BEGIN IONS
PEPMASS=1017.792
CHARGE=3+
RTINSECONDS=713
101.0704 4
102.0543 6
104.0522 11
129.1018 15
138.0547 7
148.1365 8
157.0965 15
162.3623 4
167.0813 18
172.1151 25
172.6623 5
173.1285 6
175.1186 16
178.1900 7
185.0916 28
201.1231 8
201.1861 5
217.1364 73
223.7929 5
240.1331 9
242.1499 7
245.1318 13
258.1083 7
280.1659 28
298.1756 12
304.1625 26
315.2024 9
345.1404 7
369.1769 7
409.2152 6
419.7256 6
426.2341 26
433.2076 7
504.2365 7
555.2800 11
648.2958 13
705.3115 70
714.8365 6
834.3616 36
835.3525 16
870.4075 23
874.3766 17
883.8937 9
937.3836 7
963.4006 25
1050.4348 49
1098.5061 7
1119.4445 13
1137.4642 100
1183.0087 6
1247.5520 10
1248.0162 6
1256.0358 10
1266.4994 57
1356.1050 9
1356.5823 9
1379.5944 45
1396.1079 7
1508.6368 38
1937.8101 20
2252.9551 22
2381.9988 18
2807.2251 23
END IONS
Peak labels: y11 1137.4642; a2 217.1364; y7 705.3115; y12 1266.4994; y10 1050.4348; y13 1379.5944; y14 1508.6368; y8 834.3616; internal-PS 185.0916; internal-LPS-H2O 280.1659; y2 304.1625; internal-PSLQ 426.2341; y9 963.4006; y26 2807.2251; y21 2252.9551; y18 1937.8101; y22 2381.9988; internal-PS-H2O 167.0813; y16-H2O^2+ 874.3766; y1 175.1186; internal-PS-CO 157.0965; b2 245.1318; y11-H2O 1119.4445; y6 648.2958; internal-LPS 298.1756; internal-PSLQE 555.2800; immonium M 104.0522; internal-SL 201.1231; internal-QES 345.1404; y4 504.2365; internal-LQ 242.1499; y3 433.2076; internal-QE 258.1083; y22-NH3^2+ 1183.0087; immonium E 102.0543; internal-SL-CO 173.1285; immonium Q 101.0704
Interpretation: MLPSLQESLDGDEKELESSEEGGSAEER - confident, 99%
Theoretical neutral mass: 3050.3510 Da | Matched intensity: 79% | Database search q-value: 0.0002 | Observed mass: 3050.354 Da

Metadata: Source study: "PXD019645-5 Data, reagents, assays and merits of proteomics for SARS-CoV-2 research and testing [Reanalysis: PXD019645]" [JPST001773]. Enzyme used for proteolysis: trypsin. Acquisition was done on Orbitrap Fusion Lumos.